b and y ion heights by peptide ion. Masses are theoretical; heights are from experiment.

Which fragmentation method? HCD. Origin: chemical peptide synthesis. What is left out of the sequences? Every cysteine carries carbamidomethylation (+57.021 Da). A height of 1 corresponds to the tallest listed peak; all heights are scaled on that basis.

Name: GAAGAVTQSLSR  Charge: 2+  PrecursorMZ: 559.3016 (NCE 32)
691.373: 1.00 y6 / 790.442: 0.66 y7
918.500: 0.39 y9 / 200.103: 0.25 b3
328.162: 0.25 b5 / 590.326: 0.22 y5
129.066: 0.20 b2 / 861.479: 0.19 y8
257.124: 0.18 b4 / 462.267: 0.17 y4
989.537: 0.10 y10 / 262.151: 0.07 y2
427.230: 0.06 b6 / 175.119: 0.04 y1
375.235: 0.04 y3 / 346.190: 0.02 y6^2+
395.725: 0.02 y7^2+ / 495.272: 0.02 y10^2+
528.278: 0.02 b7

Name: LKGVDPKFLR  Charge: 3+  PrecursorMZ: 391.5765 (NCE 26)
330.713: 1.00 y5^2+ / 435.271: 0.21 y3
513.303: 0.20 b5 / 466.272: 0.15 y8^2+
563.366: 0.11 y4 / 530.319: 0.08 y9^2+
242.186: 0.04 b2 / 660.419: 0.03 y5
175.119: 0.02 y1 / 282.187: 0.02 y4^2+
288.203: 0.01 y2 / 388.227: 0.01 y6^2+

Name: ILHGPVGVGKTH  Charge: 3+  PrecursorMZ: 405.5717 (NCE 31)
442.241: 1.00 y4 / 156.077: 0.95 y1
257.124: 0.52 y2 / 598.331: 0.46 y6
494.770: 0.43 y10^2+ / 674.398: 0.37 b7
364.234: 0.20 b3 / 421.256: 0.19 b4
426.240: 0.19 y9^2+ / 221.624: 0.15 y4^2+
271.158: 0.13 y5^2+ / 851.473: 0.12 y9
299.669: 0.11 y6^2+ / 541.309: 0.11 y5
385.219: 0.09 y3 / 794.452: 0.09 y8
697.399: 0.07 y7 / 227.175: 0.06 b2
397.730: 0.05 y8^2+ / 551.312: 0.05 y11^2+
617.377: 0.05 b6 / 518.309: 0.03 b5
193.113: 0.01 y3^2+

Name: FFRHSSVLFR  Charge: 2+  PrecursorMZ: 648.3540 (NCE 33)
175.119: 1.00 y1 / 845.463: 0.80 y7
451.245: 0.40 b3 / 708.404: 0.40 y6
431.222: 0.20 b7^2+ / 861.437: 0.20 b7
974.521: 0.20 b8 / 1121.589: 0.20 b9

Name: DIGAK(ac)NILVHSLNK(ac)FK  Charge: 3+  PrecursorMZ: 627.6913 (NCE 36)
915.505: 1.00 y7 / 778.446: 0.75 y6
1127.657: 0.58 y9 / 1014.573: 0.55 y8
229.118: 0.46 b2 / 286.140: 0.32 b3
826.978: 0.32 y14^2+ / 458.256: 0.30 y7^2+
578.330: 0.28 y4 / 762.948: 0.25 y12^2+
691.414: 0.24 y5 / 677.896: 0.22 y11^2+
294.181: 0.21 y2 / 464.287: 0.17 y3
147.113: 0.15 y1 / 1354.784: 0.14 y11
620.874: 0.12 y10^2+ / 1240.741: 0.12 y10
564.332: 0.09 y9^2+ / 507.790: 0.08 y8^2+
798.467: 0.05 y13^2+ / 357.177: 0.04 b4
527.282: 0.04 b5 / 1190.653: 0.02 b11

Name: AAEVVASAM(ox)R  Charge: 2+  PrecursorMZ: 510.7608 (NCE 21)
551.261: 1.00 y5 / 650.329: 0.95 y6
371.193: 0.57 b4 / 480.223: 0.48 y4
470.261: 0.43 b5 / 272.124: 0.41 b3
749.397: 0.28 y7 / 541.298: 0.18 b6
143.081: 0.17 b2 / 439.724: 0.16 y8^2+
393.191: 0.15 y3 / 878.440: 0.08 y8
628.330: 0.05 b7 / 322.154: 0.04 y2
375.202: 0.03 y7^2+ / 325.668: 0.02 y6^2+
475.242: 0.02 y9^2+

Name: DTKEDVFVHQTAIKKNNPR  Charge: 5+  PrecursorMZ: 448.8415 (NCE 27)
518.295: 1.00 y13^3+ / 436.249: 0.70 y11^3+
469.272: 0.55 y12^3+ / 589.246: 0.37 b5
653.871: 0.22 y11^2+ / 585.341: 0.19 y10^2+
551.318: 0.12 y14^3+ / 500.258: 0.11 y4
521.312: 0.11 y9^2+ / 272.172: 0.10 y2
688.315: 0.10 b6 / 474.219: 0.09 b4
378.727: 0.07 y6^2+ / 628.353: 0.07 y5
175.119: 0.06 y1 / 435.269: 0.06 y7^2+
314.680: 0.05 y5^2+ / 295.127: 0.04 b5^2+
470.788: 0.04 y8^2+ / 632.674: 0.04 y16^3+
217.082: 0.03 b2 / 589.660: 0.03 y15^3+
703.405: 0.03 y12^2+ / 386.215: 0.02 y3
538.282: 0.02 b14^3+ / 756.448: 0.02 y6
776.939: 0.02 y13^2+ / 345.177: 0.01 b3

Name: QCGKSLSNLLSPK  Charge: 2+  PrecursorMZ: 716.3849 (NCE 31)
244.166: 1.00 y2 / 331.198: 0.59 y3
958.557: 0.53 y9 / 1143.673: 0.41 y11
147.113: 0.24 y1 / 652.356: 0.24 y12^2+
758.441: 0.24 y7 / 289.096: 0.18 b2
572.340: 0.12 y11^2+ / 871.525: 0.12 y8
444.282: 0.06 y4 / 671.409: 0.06 y6
1188.604: 0.06 b11